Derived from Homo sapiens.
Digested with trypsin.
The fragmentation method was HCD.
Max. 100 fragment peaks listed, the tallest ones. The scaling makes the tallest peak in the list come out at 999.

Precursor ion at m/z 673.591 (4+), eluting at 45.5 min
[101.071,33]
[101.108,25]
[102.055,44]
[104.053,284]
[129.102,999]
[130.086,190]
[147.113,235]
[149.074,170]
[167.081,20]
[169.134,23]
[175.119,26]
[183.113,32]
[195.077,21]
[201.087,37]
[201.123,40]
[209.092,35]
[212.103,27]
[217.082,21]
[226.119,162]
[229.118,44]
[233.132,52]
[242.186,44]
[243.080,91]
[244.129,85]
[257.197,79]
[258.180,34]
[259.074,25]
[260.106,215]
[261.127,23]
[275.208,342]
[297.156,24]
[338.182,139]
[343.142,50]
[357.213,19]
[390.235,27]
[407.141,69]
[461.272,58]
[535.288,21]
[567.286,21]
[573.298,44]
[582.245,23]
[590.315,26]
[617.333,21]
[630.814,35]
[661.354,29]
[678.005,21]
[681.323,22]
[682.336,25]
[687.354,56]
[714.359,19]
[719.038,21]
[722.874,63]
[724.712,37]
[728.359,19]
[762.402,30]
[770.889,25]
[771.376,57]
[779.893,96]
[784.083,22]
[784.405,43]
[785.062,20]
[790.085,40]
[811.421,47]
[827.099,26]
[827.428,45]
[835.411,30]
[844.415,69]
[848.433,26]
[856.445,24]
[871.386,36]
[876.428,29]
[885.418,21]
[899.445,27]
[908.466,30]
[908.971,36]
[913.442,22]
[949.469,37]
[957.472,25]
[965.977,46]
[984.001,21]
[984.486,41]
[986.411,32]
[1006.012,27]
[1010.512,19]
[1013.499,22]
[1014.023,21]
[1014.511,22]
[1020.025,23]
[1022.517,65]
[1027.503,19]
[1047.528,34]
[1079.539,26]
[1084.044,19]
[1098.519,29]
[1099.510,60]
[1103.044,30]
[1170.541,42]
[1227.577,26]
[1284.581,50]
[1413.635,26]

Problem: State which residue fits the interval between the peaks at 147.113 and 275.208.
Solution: gap=128.095; residue=lysine (K); residue mass=128.095

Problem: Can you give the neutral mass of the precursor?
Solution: Applying (m/z − 1.00728) × 4 yields 2690.335 Da.

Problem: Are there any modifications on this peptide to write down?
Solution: Yes - oxidation on M3.

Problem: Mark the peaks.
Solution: 101.071 = Q immonium, 101.108 = K immonium, 102.055 = E immonium, 104.053 = M immonium, 129.102 = y1-18, 130.086 = y1-17, 147.113 = y1, 201.087 = internal-AE, 201.123 = internal-LD-28, 229.118 = internal-LD, 233.132 = internal-M(ox)L-28, 242.186 = internal-LK, 243.080 = b2-17, 244.129 = internal-DK, 257.197 = y2-18, 258.180 = y2-17, 260.106 = b2, 261.127 = internal-M(ox)L, 275.208 = y2, 343.142 = b3-64, 357.213 = internal-KLD, 390.235 = y3, 407.141 = b3, 461.272 = y4, 567.286 = b9^2+, 573.298 = y10^2+, 590.315 = y5, 630.814 = y11^2+, 661.354 = y6, 687.354 = y12^2+, 714.359 = y13-17^2+, 722.874 = y13^2+, 724.712 = y19^3+, 762.402 = y20^3+, 770.889 = y14-18^2+, 771.376 = y14-17^2+, 779.893 = y14^2+, 811.421 = y21^3+, 835.411 = y15-18^2+, 844.415 = y15^2+, 848.433 = a7, 876.428 = b7, 908.466 = y16^2+, 908.971 = y16^2+ M+1, 957.472 = y17-17^2+, 965.977 = y17^2+, 1022.517 = y18^2+

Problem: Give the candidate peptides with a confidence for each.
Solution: MQM(ox)LKLDKENAIDRAEQAEADKK (0.98)

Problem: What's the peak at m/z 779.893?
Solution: m/z 779.893 represents y14^2+, namely the last 14 residues (NAIDRAEQAEADKK), charge 2+.

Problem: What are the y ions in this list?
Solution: y1, y2, y3, y4, y5, y6, y10, y11, y12, y13, y14, y15, y16, y17, y18, y19, y20 and y21.